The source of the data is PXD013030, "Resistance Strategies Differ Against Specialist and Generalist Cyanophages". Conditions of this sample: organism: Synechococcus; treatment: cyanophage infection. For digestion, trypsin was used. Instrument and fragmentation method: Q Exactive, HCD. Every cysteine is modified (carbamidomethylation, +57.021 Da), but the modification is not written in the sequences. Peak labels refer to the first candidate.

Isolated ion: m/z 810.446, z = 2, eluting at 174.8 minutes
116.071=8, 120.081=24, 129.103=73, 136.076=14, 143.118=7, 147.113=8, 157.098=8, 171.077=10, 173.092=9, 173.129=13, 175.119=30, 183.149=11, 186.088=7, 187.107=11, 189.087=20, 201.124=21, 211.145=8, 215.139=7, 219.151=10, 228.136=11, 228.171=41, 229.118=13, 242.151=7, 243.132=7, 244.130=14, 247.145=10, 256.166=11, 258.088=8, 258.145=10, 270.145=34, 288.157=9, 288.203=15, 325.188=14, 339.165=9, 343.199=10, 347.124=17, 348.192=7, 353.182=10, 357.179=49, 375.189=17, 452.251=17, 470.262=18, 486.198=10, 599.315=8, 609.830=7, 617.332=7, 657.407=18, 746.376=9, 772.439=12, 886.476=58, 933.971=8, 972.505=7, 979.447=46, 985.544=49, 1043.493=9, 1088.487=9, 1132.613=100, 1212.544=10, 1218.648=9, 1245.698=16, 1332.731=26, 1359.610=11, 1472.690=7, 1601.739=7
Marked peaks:
175.119 → y1
288.203 → y2
657.407 → y5
772.439 → y6
886.476 → y7
985.544 → y8
1132.613 → y9
1245.698 → y10
1332.731 → y11
189.087 → b2
288.157 → b3
375.189 → b4
171.077 → b2-H2O
270.145 → b3-H2O
357.179 → b4-H2O
470.262 → b5-H2O
617.332 → b6-H2O
173.129 → int(TV-CO)
187.107 → int(VS)
201.124 → int(TV)
219.151 → int(FV-CO)
242.151 → int(QI)
247.145 → int(FV)
348.192 → int(SIF)
486.198 → int(NDQQ)
120.081 → imm F
Peptide call: STVSIFVNDQQILR (prob. 99%)
Matched intensity: 55%
Backbone bonds with an ion: 10 of 13
Observed mass: 1618.877 Da
Residues whose order the peaks leave open: S1-T2, Q10-I12